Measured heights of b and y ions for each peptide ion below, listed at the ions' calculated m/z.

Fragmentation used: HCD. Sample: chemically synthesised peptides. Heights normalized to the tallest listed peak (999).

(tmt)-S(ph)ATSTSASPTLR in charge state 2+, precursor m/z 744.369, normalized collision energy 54
moz=175.119 | I=999 | assignment=y1
moz=288.203 | I=150 | assignment=y2
moz=486.303 | I=120 | assignment=y4
moz=397.169 | I=100 | assignment=b1
moz=389.251 | I=40 | assignment=y3
moz=573.336 | I=30 | assignment=y5
moz=644.373 | I=30 | assignment=y6
moz=731.405 | I=30 | assignment=y7
moz=468.206 | I=10 | assignment=b2
moz=569.253 | I=10 | assignment=b3
moz=919.484 | I=10 | assignment=y9

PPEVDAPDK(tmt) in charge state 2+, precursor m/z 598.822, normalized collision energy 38
moz=588.355 | I=999 | assignment=y3
moz=376.276 | I=549 | assignment=y1
moz=659.393 | I=549 | assignment=y4
moz=774.419 | I=350 | assignment=y5
moz=324.155 | I=270 | assignment=b3
moz=538.251 | I=220 | assignment=b5
moz=873.488 | I=190 | assignment=y6
moz=550.295 | I=110 | assignment=y8 2+
moz=491.303 | I=100 | assignment=y2
moz=195.113 | I=90 | assignment=b2
moz=1002.531 | I=90 | assignment=y7
moz=423.224 | I=70 | assignment=b4
moz=609.288 | I=60 | assignment=b6
moz=1099.583 | I=60 | assignment=y8
moz=821.368 | I=50 | assignment=b8
moz=330.200 | I=10 | assignment=y4 2+

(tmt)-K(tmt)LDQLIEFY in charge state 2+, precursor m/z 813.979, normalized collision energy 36
moz=528.845 | I=999 | assignment=b5 2+
moz=472.302 | I=799 | assignment=b4 2+
moz=649.908 | I=549 | assignment=b7 2+
moz=585.387 | I=460 | assignment=b6 2+
moz=815.539 | I=130 | assignment=b3
moz=943.598 | I=120 | assignment=b4
moz=1056.682 | I=110 | assignment=b5
moz=182.081 | I=100 | assignment=y1
moz=329.150 | I=100 | assignment=y2
moz=587.428 | I=70 | assignment=b1
moz=723.442 | I=50 | assignment=b8 2+
moz=1169.766 | I=40 | assignment=b6
moz=1298.808 | I=40 | assignment=b7

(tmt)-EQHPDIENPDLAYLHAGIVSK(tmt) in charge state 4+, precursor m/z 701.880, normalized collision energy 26
moz=624.330 | I=999 | assignment=b3
moz=596.793 | I=749 | assignment=b8 2+
moz=691.680 | I=749 | assignment=b16 3+
moz=727.730 | I=749 | assignment=y18 3+
moz=732.482 | I=749 | assignment=y5
moz=806.967 | I=749 | assignment=y13 2+
moz=418.709 | I=500 | assignment=b5 2+
moz=463.308 | I=500 | assignment=y2
moz=539.772 | I=500 | assignment=b7 2+
moz=562.376 | I=500 | assignment=y3
moz=668.000 | I=500 | assignment=b15 3+
moz=710.687 | I=500 | assignment=b17 3+
moz=748.381 | I=500 | assignment=b18 3+
moz=794.894 | I=500 | assignment=b12 2+
moz=803.519 | I=500 | assignment=y6
moz=376.276 | I=250 | assignment=y1
moz=470.793 | I=250 | assignment=y7 2+
moz=475.251 | I=250 | assignment=b6 2+
moz=863.988 | I=250 | assignment=y14 2+
moz=876.426 | I=250 | assignment=b13 2+
moz=932.968 | I=250 | assignment=b14 2+